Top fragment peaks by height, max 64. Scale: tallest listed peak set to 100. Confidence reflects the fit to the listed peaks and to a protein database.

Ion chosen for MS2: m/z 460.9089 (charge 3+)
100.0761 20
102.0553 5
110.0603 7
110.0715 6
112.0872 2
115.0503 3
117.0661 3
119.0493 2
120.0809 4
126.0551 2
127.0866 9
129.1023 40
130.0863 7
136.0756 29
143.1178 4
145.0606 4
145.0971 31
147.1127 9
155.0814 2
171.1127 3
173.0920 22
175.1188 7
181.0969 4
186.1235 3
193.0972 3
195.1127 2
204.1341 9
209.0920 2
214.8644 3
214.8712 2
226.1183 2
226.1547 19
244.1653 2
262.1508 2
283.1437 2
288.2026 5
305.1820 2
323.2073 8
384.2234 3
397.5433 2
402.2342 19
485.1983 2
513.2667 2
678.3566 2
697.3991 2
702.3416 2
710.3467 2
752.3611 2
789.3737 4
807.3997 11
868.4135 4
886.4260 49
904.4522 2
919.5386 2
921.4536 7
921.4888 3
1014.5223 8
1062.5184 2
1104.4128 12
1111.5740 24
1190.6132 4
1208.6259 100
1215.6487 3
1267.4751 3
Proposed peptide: ATPPKPSGNEPTGK (prob. 0.99)
Formula: C59H97N17O21; Error: +0.3 ppm; Matched intensity: 68%; Bonds covered: 10 of 13; Neutral mass: 1379.705 Da
Fragment ions: 102.0553: immonium E; 117.0661: SG-28 internal; 129.1023: y1-18; 130.0863: y1-17; 145.0606: SG internal; 145.0971: a2; 147.1127: y1; 155.0814: b2-18; 173.0920: b2; 186.1235: y2-18; 195.1127: PP internal; 204.1341: y2; 226.1547: PK internal; 305.1820: y3; 323.2073: PPK internal; 384.2234: y4-18; 402.2342: y4; 485.1983: PSGNE internal; 513.2667: y5-18; 702.3416: y7; 789.3737: y8; 868.4135: y9-18; 886.4260: y9; 1014.5223: y10; 1111.5740: y11; 1190.6132: y12-18; 1208.6259: y12

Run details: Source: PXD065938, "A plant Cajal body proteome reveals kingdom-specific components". The sample derives from Nicotiana benthamiana. Conditions of this sample: material: leaf; extract: streptavidin-enriched biotinylated proteins; treatment: biotin labelling; method: Q Exactive HF, top7; pooled peak list. Proteins were digested with trypsin. Peaks come from MaxQuant's processed lists, in which most multiply charged fragments are given as 1+.